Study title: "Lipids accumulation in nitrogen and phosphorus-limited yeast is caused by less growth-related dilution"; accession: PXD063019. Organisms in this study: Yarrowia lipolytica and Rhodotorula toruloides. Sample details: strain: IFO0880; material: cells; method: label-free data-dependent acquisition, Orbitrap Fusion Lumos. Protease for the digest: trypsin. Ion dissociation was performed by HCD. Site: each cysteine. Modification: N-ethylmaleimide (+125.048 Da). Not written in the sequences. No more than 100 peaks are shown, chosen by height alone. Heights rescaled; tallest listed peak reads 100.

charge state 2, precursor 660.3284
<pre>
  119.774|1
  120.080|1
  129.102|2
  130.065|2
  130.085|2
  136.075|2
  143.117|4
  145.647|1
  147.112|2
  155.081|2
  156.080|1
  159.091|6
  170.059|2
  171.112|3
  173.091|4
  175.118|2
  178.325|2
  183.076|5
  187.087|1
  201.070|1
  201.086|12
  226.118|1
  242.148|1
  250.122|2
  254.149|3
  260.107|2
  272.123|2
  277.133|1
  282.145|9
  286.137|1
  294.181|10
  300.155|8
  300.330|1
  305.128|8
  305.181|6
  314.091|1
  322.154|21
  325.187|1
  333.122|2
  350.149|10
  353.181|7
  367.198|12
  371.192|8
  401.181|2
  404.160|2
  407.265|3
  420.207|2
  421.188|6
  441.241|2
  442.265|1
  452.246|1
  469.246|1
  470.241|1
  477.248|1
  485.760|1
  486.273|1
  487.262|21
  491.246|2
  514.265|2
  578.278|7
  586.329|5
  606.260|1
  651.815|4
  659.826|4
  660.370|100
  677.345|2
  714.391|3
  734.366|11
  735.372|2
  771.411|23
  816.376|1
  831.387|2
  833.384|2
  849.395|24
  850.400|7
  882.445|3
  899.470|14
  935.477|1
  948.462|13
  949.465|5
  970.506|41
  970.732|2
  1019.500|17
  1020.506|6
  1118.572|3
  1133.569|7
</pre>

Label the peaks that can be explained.
175.118 y1+ +R, 487.262 y5+, 586.329 y6+ +V, 714.391 y7+ +Q, 771.411 y8+ +G, 899.470 y9+ +Q, 970.506 y10+ +A, 485.760 y10++, 1133.569 y11+ +Y, 350.149 b2+ +WY, 421.188 b3+ +A, 606.260 b5+ +QG, 833.384 b7+ +QV, 469.246 y5-H2O+, 470.241 y5-NH3+, 882.445 y9-NH3+, 477.248 y10-NH3++, 816.376 b7-NH3+, 322.154 a2+, 651.815 precursor-NH3++, 226.118 internal PAG, 325.187 internal QVP, 136.075 Y immonium, 159.091 W immonium

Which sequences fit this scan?
WYAQGQVPAGSR
Certainty: very strong
Probable second peptide in the scan: EAVAVDGVSADGTK [z=2] - 147.112 y1+, 201.086 b2+, 300.155 b3+, 305.181 y3+, 371.192 b4+, 420.207 y4+, 491.246 y5+, 578.278 y6+, 677.345 y7+, 734.366 y8+, 849.395 y9+, 948.462 y10+, 1019.500 y11+, 1118.572 y12+